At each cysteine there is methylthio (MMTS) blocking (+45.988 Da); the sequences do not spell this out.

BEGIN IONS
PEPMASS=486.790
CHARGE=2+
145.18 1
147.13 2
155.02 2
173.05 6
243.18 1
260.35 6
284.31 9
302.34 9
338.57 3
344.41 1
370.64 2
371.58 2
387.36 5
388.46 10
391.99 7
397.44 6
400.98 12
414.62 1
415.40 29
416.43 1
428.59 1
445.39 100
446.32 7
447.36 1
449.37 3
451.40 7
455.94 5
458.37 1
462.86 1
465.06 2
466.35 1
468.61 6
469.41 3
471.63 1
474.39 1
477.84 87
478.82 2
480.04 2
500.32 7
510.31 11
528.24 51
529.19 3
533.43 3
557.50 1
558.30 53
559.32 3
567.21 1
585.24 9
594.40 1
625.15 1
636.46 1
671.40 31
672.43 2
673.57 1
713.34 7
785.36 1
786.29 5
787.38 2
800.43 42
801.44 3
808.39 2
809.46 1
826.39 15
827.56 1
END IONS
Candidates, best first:
#1 ATELIGQIK, near certain, 99%
Mods: none; Calculated mass: 971.5651 Da; Intensity explained: 75%; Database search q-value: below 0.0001; Protein: Glycerol-3-phosphate dehydrogenase [NAD(+)] (A0A7S5HG16); Residues: 337-345; Taxon: Bemisia tabaci; Order taken from the database: none
Interpreted peaks:
mz,ion
147.13,y1
445.39,y4
558.30,y5
671.40,y6
800.43,y7
400.98,y7(2+)
451.40,y8(2+)
173.05,b2
528.24,b5
585.24,b6
713.34,b7
826.39,b8
510.31,b5-H2O
500.32,a5
477.84,precursor-H2O(2+)
446.32,y4 M+1
529.19,b5 M+1
559.32,y5 M+1
672.43,y6 M+1
801.44,y7 M+1
827.56,b8 M+1

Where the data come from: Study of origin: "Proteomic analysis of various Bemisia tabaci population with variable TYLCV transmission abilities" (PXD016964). Material from Bemisia tabaci was analysed. Conditions of this sample: material: whole adult insects; medium: cotton seedlings. Digest: trypsin. The mass spectrometer was LTQ Orbitrap Velos. Low-resolution MS/MS; allow 0.5 m/z on fragment masses.